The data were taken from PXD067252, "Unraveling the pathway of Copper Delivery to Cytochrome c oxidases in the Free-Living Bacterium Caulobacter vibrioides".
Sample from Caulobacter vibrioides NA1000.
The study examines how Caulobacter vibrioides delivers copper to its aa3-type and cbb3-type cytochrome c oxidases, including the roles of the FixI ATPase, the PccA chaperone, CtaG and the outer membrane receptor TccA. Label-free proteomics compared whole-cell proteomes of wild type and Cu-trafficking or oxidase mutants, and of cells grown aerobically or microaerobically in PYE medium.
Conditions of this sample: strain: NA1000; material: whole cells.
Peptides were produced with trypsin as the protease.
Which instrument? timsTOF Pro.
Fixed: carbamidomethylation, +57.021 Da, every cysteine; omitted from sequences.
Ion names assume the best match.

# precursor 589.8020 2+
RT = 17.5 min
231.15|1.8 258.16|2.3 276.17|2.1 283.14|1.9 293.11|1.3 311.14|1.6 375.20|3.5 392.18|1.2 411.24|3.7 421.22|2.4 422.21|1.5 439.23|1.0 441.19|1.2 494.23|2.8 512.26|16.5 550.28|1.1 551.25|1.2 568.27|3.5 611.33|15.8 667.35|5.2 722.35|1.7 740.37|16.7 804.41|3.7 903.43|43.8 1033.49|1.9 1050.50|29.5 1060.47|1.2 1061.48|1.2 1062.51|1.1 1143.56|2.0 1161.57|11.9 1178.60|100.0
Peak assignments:
375.20 y3
512.26 y4
611.33 y5
740.37 y6
903.43 y7
1050.50 y8
276.17 b2
439.23 b3
568.27 b4
667.35 b5
804.41 b6
722.35 y6-18
1033.49 y8-17
258.16 b2-18
421.22 b3-18
422.21 b3-17
551.25 b4-17
494.23 b8-17^2
411.24 a3
1178.60 p
283.14 FY-28 internal
293.11 YE internal
311.14 FY internal
392.18 YEV internal
Possible identities:
1. KFYEVHAER 99%
Precursor error: +1.2 ppm
Share of listed intensity explained: 92%
Cleavages seen: 6 of 8
Organism: Caulobacter vibrioides
Observed mass: 1177.589 Da